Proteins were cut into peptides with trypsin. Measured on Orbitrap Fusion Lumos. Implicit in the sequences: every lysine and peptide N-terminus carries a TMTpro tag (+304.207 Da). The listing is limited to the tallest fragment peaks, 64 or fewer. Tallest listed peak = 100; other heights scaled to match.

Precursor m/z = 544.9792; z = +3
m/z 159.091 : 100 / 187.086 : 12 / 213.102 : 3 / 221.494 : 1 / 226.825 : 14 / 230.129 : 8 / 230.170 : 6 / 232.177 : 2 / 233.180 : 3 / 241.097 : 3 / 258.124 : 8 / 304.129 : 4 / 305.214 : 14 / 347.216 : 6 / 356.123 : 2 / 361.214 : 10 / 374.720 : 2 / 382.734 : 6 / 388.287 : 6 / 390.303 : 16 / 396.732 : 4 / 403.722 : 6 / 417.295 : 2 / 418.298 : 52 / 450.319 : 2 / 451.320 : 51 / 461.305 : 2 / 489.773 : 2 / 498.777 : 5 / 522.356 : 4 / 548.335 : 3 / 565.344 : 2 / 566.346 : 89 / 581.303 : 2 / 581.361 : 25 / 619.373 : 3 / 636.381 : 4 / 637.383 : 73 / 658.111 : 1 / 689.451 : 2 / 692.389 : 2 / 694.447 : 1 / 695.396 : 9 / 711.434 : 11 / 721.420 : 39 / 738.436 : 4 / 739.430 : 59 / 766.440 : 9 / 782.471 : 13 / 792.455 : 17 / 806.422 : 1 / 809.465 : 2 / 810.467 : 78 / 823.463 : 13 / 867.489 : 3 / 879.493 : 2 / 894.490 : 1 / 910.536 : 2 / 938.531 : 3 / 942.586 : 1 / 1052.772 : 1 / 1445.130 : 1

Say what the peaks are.
W immonium 159.091, internal AW-CO 230.129, internal AW 258.124, tag ion 305.214, a1 390.303, y4-NH3^2+ 403.722, b1 418.298, y1 451.320, y2-H2O 548.335, y2 566.346, b2 581.361, y3-H2O 619.373, y3 637.383, a4 711.434, b4-H2O 721.420, b4 739.430, a5 782.471, b5-H2O 792.455, b5 810.467, y4 823.463

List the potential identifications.
1. IYGTAWADK (confident)